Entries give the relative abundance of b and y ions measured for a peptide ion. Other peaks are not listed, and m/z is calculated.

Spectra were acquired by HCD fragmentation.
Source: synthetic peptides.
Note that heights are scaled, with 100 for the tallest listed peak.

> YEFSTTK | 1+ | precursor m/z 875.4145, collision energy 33
147.113 16 y1
248.160 36 y2
293.113 100 b2
349.208 42 y3
436.240 50 y4
440.182 26 b3
527.214 7 b4
583.309 54 y5
628.261 2 b5
712.351 12 y6

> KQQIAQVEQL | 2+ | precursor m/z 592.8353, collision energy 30
132.102 22 y1
257.161 6 b2
260.160 59 y2
285.174 10 b5^2+
349.203 30 b6^2+
385.219 16 b3
389.203 13 y3
398.737 20 b7^2+
463.259 20 b8^2+
488.271 7 y4
498.303 45 b4
527.288 4 b9^2+
569.341 43 b5
616.330 4 y5
687.367 4 y6
697.399 100 b6
796.468 95 b7
925.510 88 b8
1053.569 16 b9

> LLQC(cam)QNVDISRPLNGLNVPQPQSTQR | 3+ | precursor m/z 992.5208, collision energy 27
175.119 2 y1
227.175 13 b2
303.178 1 y2
355.234 16 b3
358.688 4 y6^2+
404.225 2 y3
471.244 24 y8^2+
491.257 3 y4
515.265 5 b4
520.778 3 y9^2+
643.323 5 b5
664.343 2 b11^2+
716.369 27 y6
757.366 4 b6
769.411 1 b13^2+
824.942 6 y15^2+
826.433 2 b14^2+
844.427 3 y7
854.944 3 b15^2+
856.435 8 b7
902.992 10 y16^2+
941.480 100 y8
946.508 23 y17^2+
968.507 9 b17^2+
971.461 5 b8
1003.051 16 y18^2+
1018.041 18 b18^2+
1040.548 6 y9
1060.564 37 y19^2+
1084.546 4 b9
1110.098 14 y20^2+
1130.597 1 b20^2+
1154.591 10 y10
1167.120 24 y21^2+
1171.578 1 b10
1231.149 14 y22^2+
1311.164 33 y23^2+
1324.697 2 y12
1327.679 6 b11
1375.194 9 y24^2+
1438.740 1 y13
1648.877 1 y15

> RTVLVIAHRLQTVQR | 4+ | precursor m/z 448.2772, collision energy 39
175.119 58 y1
252.150 2 y4^2+
258.156 10 b2
303.178 7 y2
346.537 9 y8^3+
357.224 58 b3
370.216 2 y9^3+
402.246 6 y3
450.772 13 y7^2+
470.309 93 b4
503.294 8 y4
519.302 41 y8^2+
554.820 100 y9^2+
569.377 52 b5
611.362 59 y10^2+
631.352 8 y5
660.897 13 y11^2+
682.461 4 b6
717.439 2 y12^2+
744.436 19 y6

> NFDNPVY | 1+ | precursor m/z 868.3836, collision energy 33
262.119 98 b2
281.150 29 y2
377.146 65 b3
378.202 100 y3
491.188 42 b4
588.241 20 b5
687.310 11 b6

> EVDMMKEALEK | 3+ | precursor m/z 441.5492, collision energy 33
147.113 100 y1
276.155 36 y2
359.211 24 y6^2+
389.239 31 y3
424.731 52 y7^2+
460.277 46 y4
490.251 32 y8^2+
547.765 70 y9^2+
589.319 69 y5
597.299 5 y10^2+
717.414 79 y6
848.455 46 y7

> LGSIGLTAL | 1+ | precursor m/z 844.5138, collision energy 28
171.113 14 b2
203.139 14 y2
258.145 36 b3
304.187 31 y3
371.229 21 b4
417.271 18 y4
428.250 100 b5
474.292 35 y5
541.334 57 b6
587.376 23 y6
642.382 77 b7
674.408 17 y7
713.419 79 b8
731.430 10 y8

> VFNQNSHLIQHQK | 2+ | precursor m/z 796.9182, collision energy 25
247.144 9 b2
275.171 30 y2
361.187 7 b3
412.230 50 y3
489.246 7 b4
540.289 43 y4
603.289 9 b5
616.828 7 y10^2+
653.373 27 y5
659.836 16 b11^2+
673.850 100 y11^2+
723.865 93 b12^2+
747.384 30 y12^2+
766.457 14 y6
827.379 20 b7
903.516 16 y7
940.464 34 b8
990.548 23 y8
1053.548 41 b9
1104.591 16 y9
1181.606 39 b10
1232.649 7 y10
1318.665 39 b11
1346.692 14 y11

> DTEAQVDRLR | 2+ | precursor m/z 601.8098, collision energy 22
175.119 8 y1
217.082 1 b2
288.203 2 y2
346.124 2 b3
417.162 2 b4
429.251 20 y7^2+
444.304 25 y3
493.773 2 y8^2+
514.754 1 b9^2+
544.296 100 y9^2+
545.220 5 b5
644.289 4 b6
759.316 8 b7
1028.501 5 b9

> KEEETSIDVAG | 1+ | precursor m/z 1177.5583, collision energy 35
147.076 2 y2
246.145 1 y3
258.145 24 b2
387.187 23 b3
516.230 30 b4
617.278 34 b5
704.310 33 b6
791.378 2 y8
817.394 40 b7
932.421 100 b8
1031.489 31 b9
1102.526 18 b10

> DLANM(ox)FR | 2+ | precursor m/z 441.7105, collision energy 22
175.119 3 y1
229.118 44 b2
292.136 2 y4^2+
300.155 7 b3
322.187 6 y2
327.655 14 y5^2+
384.197 5 y6^2+
469.223 6 y3
561.234 1 b5
583.266 36 y4
654.303 100 y5